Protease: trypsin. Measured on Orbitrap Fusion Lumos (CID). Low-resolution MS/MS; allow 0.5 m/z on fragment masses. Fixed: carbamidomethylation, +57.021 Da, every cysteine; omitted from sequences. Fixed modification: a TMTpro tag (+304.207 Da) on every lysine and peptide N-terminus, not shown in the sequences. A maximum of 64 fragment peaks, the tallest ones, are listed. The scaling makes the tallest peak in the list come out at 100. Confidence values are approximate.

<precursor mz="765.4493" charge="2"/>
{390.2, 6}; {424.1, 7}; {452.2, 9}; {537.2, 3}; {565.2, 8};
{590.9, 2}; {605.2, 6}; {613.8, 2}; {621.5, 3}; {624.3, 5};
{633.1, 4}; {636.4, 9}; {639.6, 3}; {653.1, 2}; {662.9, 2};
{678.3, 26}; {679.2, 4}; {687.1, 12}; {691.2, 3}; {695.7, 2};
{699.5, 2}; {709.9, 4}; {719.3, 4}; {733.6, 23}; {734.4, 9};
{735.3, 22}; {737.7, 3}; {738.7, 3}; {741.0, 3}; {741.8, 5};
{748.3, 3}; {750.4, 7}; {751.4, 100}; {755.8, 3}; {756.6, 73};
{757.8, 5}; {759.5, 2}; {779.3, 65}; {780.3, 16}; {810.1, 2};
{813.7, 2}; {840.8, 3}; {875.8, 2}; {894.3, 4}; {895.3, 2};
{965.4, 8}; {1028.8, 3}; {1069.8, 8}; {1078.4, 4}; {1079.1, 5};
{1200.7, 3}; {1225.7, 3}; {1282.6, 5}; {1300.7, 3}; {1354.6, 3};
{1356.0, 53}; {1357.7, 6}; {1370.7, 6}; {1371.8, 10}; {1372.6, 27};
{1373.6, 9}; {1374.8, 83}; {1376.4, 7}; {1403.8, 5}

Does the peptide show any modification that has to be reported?
No, nothing to report.

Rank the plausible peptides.
FIADGKDR, high, 90%

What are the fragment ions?
751.4: b4+; 756.6: precursor-H2O++; 779.3: y4+; 678.3: b7++; 780.3: y4+ M+1; 452.2: b1+; 636.4: b3+; 965.4: y6+; 565.2: b2+; 424.1: a1+; 390.2: y4++; 537.2: a2+